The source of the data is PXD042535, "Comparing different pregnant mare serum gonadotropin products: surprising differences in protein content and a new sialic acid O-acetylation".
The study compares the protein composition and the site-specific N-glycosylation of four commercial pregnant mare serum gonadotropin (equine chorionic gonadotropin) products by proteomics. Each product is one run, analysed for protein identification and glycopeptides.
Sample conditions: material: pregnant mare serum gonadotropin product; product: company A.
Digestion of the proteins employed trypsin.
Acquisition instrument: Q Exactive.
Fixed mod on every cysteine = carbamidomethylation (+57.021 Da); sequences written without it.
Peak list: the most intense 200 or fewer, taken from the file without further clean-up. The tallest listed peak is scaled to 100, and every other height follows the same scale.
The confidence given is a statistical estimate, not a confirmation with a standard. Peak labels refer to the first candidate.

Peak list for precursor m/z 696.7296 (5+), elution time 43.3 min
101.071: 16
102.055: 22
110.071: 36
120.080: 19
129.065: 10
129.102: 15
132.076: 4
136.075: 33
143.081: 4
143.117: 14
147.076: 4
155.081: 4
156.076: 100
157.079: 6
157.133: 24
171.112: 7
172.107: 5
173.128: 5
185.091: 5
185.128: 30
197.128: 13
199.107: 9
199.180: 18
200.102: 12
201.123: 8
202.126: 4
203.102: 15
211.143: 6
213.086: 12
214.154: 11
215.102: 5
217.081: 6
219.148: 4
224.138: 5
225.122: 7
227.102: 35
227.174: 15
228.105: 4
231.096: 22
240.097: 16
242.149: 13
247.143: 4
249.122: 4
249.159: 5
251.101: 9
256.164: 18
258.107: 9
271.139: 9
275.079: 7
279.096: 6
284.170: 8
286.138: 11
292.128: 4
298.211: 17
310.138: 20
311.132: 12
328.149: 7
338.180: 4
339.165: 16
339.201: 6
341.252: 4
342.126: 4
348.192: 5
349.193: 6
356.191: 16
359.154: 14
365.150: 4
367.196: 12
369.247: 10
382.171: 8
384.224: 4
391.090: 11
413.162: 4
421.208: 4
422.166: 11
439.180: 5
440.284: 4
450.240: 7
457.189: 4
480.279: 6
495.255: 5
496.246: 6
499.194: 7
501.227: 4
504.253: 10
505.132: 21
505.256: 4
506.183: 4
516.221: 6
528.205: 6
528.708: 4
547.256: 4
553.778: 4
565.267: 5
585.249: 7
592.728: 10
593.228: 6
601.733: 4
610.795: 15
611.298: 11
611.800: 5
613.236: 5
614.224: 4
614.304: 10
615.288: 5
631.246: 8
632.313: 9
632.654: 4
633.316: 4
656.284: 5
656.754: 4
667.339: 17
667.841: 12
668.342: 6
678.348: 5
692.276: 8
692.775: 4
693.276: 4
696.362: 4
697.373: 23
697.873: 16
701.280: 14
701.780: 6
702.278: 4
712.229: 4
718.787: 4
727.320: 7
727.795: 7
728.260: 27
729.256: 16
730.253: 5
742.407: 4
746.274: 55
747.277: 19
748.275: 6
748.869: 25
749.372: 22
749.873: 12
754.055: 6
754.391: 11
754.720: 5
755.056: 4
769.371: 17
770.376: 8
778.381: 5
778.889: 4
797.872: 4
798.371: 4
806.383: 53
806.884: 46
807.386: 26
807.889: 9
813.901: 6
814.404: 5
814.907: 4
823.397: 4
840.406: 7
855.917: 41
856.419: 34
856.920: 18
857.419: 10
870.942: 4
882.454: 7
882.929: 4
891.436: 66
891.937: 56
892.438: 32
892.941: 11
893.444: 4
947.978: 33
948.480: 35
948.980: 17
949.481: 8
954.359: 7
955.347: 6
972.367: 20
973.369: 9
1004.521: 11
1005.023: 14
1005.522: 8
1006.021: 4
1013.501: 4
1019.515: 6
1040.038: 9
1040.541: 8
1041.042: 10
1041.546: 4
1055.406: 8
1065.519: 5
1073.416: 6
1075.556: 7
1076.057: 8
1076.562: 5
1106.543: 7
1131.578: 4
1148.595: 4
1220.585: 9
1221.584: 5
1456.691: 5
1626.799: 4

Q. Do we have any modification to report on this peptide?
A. No modifications to list.

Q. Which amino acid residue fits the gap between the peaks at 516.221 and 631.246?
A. The step is 115.025; aspartate (D) has residue mass 115.027 and matches it.

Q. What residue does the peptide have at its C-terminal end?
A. Histidine [H].

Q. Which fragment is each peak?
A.
m/z 156.076: y1
m/z 891.436: y15^2+
m/z 891.937: y15^2+ M+1
m/z 746.274: b6
m/z 806.383: y13^2+
m/z 806.884: y13^2+ M+1
m/z 855.917: y14^2+
m/z 110.071: imm H
m/z 948.480: y16^2+ M+1
m/z 227.102: PE internal
m/z 856.419: y14^2+ M+1
m/z 136.075: imm Y
m/z 947.978: y16^2+
m/z 892.438: y15^2+ M+2
m/z 185.128: AL internal
m/z 728.260: b6-18
m/z 807.386: y13^2+ M+2
m/z 748.869: y12^2+
m/z 157.133: AL-28 internal
m/z 231.096: ET internal
m/z 102.055: imm E
m/z 749.372: y12^2+ M+1
m/z 505.132: NCDD internal
m/z 310.138: PET-18 internal
m/z 972.367: b8
m/z 747.277: b6 M+1
m/z 856.920: y14^2+ M+2
m/z 256.164: AAL internal
m/z 199.180: LL-28 internal
m/z 298.211: ALL internal
m/z 948.980: y16^2+ M+2
m/z 667.339: y11^2+
m/z 769.371: y6
m/z 101.071: a1
m/z 356.191: b3
m/z 729.256: b6-18 M+1
m/z 240.097: EQ-18 internal
m/z 339.165: b3-17
m/z 610.795: y10^2+
m/z 203.102: ET-28 internal
m/z 227.174: LL internal
m/z 1005.023: y17^2+ M+1
m/z 143.117: AV-28 internal
m/z 359.154: TEQ internal
m/z 242.149: b2
m/z 200.102: QA internal
m/z 749.873: y12^2+ M+2
m/z 667.841: y11^2+ M+1
m/z 213.086: DP internal
m/z 611.298: y10^2+ M+1
m/z 892.941: y15^2+ M+3
m/z 214.154: a2
m/z 1004.521: y17^2+
m/z 286.138: AVD internal
m/z 391.090: CDD internal
m/z 504.253: y4
m/z 857.419: y14^2+ M+3
m/z 1041.042: y18^2+ M+2
m/z 369.247: AALL internal
m/z 973.369: b8 M+1
m/z 1220.585: y10
m/z 807.889: y13^2+ M+3
m/z 258.107: EQ internal
m/z 632.313: y5
m/z 199.107: PE-28 internal
m/z 271.139: QAA internal
m/z 1040.038: y18^2+
m/z 251.101: DY-28 internal
m/z 631.246: b5
m/z 949.481: y16^2+ M+3
m/z 284.170: y2
m/z 1040.541: y18^2+ M+1
m/z 1055.406: b9-18
m/z 770.376: y6 M+1
m/z 1005.522: y17^2+ M+2
m/z 1076.057: y19^2+ M+1
m/z 328.149: PET internal
m/z 1106.543: y9
m/z 225.122: b2-17
m/z 585.249: PETEQ internal
m/z 275.079: NC internal
m/z 499.194: b4-17
m/z 882.454: y7
m/z 171.112: AV internal
m/z 1075.556: y19^2+
m/z 954.359: b8-18
m/z 157.079: y1 M+1
m/z 1019.515: y8
m/z 279.096: DY internal
m/z 516.221: b4
m/z 748.275: b6 M+2
m/z 955.347: b8-17
m/z 1073.416: b9
m/z 668.342: y11^2+ M+2
m/z 172.107: QA-28 internal
m/z 656.284: PETEQA internal
m/z 730.253: b6-18 M+2
m/z 215.102: VD internal
m/z 1221.584: y10 M+1
m/z 611.800: y10^2+ M+2
m/z 613.236: b5-18
m/z 615.288: y5-17
m/z 185.091: DP-28 internal
m/z 224.138: b2-18
m/z 1076.562: y19^2+ M+2
m/z 338.180: b3-18
m/z 553.778: y9^2+
m/z 614.224: b5-17
m/z 798.371: y13-17^2+ M+1
m/z 797.872: y13-17^2+
m/z 633.316: y5 M+1
m/z 882.929: y15-17^2+
m/z 457.189: PETE internal
m/z 1041.546: y18^2+ M+3
m/z 384.224: QAAL internal
m/z 143.081: AA internal
m/z 228.105: PE internal M+1
m/z 342.126: DPE internal
m/z 1006.021: y17^2+ M+3
m/z 505.256: y4 M+1

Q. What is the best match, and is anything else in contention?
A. QLNCDDPETEQAALLAVDYINSHIHQGYKH, probability 0.99

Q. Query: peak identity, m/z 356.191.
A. m/z: 356.191 | Ion: b3 | Description: the first 3 residues (QLN), charge 1+

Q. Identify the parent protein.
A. Alpha-2-HS-glycoprotein (AHSG, A0A5F5Q0V8), residues 29 to 58.

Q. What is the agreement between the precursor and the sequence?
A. Compared with the calculated m/z (696.7315), the error amounts to -2.7 ppm.

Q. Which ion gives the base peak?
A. Peak at m/z 156.076, assigned y1: the last residue (H), charge 1+.